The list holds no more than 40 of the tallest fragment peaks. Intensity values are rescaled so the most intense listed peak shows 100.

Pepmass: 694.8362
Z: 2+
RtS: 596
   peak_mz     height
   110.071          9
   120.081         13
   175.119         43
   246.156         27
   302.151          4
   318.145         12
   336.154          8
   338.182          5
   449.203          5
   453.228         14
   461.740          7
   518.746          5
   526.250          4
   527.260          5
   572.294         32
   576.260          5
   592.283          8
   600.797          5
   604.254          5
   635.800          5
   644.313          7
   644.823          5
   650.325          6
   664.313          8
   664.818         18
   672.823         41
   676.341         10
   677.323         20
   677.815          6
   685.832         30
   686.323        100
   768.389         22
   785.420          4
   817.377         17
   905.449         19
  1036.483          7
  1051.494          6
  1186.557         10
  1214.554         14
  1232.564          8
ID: TSFMHGRPHYR
Confidence: 0.99
PTMs: none | Chemical formula: C61H89N21O15S | Mass error: +0.8 ppm | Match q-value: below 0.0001 | From protein: Pyridinium-3,5-bisthiocarboxylic acid mononucleotide nickel insertion protein (larC, B2ULM9) | Protein positions: 356-366 | Organism: Akkermansia muciniphila
Peak annotations: y1 175.12; y2 338.18; y4 572.29; y6 785.42; y7^2 461.74; y8^2 527.26; y9^2 600.80; y10^2 644.31; b3 336.15; b5 604.25; b7 817.38; b9 1051.49; b9^2 526.25; b10 1214.55; y6-NH3 768.39; y7-NH3 905.45; y7-NH3^2 453.23; y8-NH3 1036.48; y8-NH3^2 518.75; y9-NH3^2 592.28; y10-NH3^2 635.80; b3-H2O 318.15; b8-NH3^2 449.20; a5 576.26; a10 1186.56; prec-H2O^2 685.83; prec-NH3^2 686.32; immonium H 110.07; immonium F 120.08

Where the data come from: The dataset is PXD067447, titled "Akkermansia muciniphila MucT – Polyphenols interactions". The biological source of the sample is Akkermansia muciniphila ATCC BAA-835. Sample conditions: strain: MucT (ATCC BAA-835); material: cells; medium: basal medium; treatment: vehicle control; time: 21 h. Digestion was done with trypsin. Instrument: Orbitrap Exploris 480 (fragmentation by HCD).